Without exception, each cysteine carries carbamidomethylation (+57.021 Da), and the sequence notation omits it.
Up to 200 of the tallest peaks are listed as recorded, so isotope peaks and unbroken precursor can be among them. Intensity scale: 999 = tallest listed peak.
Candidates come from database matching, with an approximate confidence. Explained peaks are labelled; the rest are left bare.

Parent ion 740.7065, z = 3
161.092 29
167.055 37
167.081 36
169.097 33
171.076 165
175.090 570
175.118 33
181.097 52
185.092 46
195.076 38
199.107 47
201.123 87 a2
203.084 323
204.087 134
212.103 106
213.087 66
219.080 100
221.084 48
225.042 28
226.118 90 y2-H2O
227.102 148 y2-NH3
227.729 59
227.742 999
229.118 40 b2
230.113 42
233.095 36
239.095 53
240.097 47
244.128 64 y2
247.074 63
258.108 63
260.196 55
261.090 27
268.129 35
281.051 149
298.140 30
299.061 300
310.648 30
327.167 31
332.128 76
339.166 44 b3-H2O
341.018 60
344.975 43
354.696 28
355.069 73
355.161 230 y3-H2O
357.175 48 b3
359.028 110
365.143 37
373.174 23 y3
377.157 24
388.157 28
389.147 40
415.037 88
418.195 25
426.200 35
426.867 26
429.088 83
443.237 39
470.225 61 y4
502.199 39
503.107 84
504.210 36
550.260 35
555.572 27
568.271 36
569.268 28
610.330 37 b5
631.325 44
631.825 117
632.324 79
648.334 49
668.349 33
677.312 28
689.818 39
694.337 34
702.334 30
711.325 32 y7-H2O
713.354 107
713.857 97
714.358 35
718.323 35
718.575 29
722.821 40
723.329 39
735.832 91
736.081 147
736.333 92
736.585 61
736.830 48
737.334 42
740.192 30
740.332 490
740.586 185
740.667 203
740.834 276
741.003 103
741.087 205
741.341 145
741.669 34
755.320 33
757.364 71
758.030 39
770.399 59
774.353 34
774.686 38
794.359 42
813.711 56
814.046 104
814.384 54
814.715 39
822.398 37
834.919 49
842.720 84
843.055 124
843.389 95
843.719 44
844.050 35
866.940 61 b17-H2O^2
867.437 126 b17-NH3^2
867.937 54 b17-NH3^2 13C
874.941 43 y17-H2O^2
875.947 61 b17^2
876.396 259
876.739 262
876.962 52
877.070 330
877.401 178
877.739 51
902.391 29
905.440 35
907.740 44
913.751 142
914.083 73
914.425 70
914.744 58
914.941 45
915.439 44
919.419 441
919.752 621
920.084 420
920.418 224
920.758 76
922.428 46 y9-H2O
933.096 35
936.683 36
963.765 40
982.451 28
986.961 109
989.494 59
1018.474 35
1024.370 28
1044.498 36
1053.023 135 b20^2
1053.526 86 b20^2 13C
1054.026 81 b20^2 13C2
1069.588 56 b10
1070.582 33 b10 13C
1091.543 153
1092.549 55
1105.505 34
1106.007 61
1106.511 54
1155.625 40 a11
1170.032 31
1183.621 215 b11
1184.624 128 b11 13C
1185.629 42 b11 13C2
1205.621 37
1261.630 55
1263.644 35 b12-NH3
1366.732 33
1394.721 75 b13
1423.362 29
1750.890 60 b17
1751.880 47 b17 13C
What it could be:
  DIQPRPPPPANPNPTSAPEQP, probable, 90%
Mods: none; Chemical formula: C97H150N28O32; Share of listed intensity explained: 15%; Bond coverage: 10 of 20; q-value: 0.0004; Order taken from the database: D1-I2, P4-R5, P6-A10, P12-N13, P14-A17
Probable second peptide in the scan: AMETSTQSSGDHQEQHISVQEMQELK [z=4] - 203.08 = b2; 260.20 = y2; 332.13 = b3; 648.33 = y5; 905.44 = y7; 1091.54 = y9

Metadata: Cleavage enzyme: trypsin. Peptides were fragmented with HCD.